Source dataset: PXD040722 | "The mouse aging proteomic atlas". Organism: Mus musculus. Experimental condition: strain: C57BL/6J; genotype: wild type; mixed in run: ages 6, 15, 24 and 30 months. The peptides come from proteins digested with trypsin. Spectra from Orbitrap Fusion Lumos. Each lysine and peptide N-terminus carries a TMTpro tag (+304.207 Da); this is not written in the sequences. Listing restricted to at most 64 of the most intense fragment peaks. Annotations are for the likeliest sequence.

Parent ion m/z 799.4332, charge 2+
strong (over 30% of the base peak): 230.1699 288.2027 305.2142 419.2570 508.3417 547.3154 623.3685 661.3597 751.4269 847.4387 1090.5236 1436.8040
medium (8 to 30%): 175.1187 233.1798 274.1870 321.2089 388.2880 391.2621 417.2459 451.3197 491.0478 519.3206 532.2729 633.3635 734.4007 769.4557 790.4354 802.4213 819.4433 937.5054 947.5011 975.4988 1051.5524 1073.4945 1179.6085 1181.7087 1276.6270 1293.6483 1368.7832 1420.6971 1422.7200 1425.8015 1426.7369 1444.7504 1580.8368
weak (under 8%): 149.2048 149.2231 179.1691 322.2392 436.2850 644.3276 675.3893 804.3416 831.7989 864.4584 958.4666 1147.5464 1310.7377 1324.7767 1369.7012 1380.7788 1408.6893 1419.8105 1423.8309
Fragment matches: 305.2142 -> cleaved tag | 391.2621 -> a1 | 419.2570 -> b1 | 451.3197 -> y1 | 508.3417 -> y2 | 519.3206 -> a2 | 547.3154 -> b2 | 623.3685 -> y3 | 633.3635 -> a3 | 644.3276 -> b3-NH3 | 661.3597 -> b3 | 734.4007 -> y4-NH3 | 751.4269 -> y4 | 790.4354 -> prec-H2O 2+ | 819.4433 -> a4 | 847.4387 -> b4 | 937.5054 -> y5 | 947.5011 -> a5 | 958.4666 -> b5-NH3 | 975.4988 -> b5 | 1051.5524 -> y6 | 1073.4945 -> b6-NH3 | 1090.5236 -> b6 | 1147.5464 -> b7 | 1179.6085 -> y7
Ranking:
- NQNWQDGK (prob. 99%)
Molecular formula: C57[13C]14H110N16[15N]4O21
Calculated mass: 1596.8505 Da
Bond coverage: 7 of 7
Protein match: Filamin-B (Flnb, Q80X90)
Protein's organism: Mus musculus
Cleavage: one end was not made by the enzyme
Order taken from the database: none